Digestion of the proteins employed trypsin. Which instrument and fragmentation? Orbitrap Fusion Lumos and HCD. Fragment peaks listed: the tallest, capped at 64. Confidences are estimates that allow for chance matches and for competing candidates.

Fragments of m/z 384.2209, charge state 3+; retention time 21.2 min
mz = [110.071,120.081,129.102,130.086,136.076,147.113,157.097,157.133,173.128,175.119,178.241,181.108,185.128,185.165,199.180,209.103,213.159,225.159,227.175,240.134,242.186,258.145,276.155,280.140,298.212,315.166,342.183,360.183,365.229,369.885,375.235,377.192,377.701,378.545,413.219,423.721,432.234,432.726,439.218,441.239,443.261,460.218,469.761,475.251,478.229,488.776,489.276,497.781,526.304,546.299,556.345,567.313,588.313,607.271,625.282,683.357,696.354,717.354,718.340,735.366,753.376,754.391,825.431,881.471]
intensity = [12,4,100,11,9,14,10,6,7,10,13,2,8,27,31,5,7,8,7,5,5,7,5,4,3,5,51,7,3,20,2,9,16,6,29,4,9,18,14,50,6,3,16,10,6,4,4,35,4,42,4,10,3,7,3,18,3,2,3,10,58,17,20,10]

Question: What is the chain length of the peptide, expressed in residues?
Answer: Number of residues: 9.

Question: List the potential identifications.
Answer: (carb)-LIKGEKYEK, high

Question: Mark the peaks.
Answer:
147.113 y1
276.155 y2
439.218 y3
567.313 y4
696.354 y5
753.376 y6
377.192 y6^2
881.471 y7
441.239 y7^2
497.781 y8^2
157.097 b1
130.086 y1-NH3
258.145 y2-H2O
735.366 y6-H2O
432.234 y7-H2O^2
432.726 y7-NH3^2
488.776 y8-H2O^2
129.102 a1
242.186 a2
378.545 p-NH3^3
315.166 int KGE
443.261 int KGEK
478.229 int GEKY
136.076 imm(Y)
489.276 y8-H2O^2+i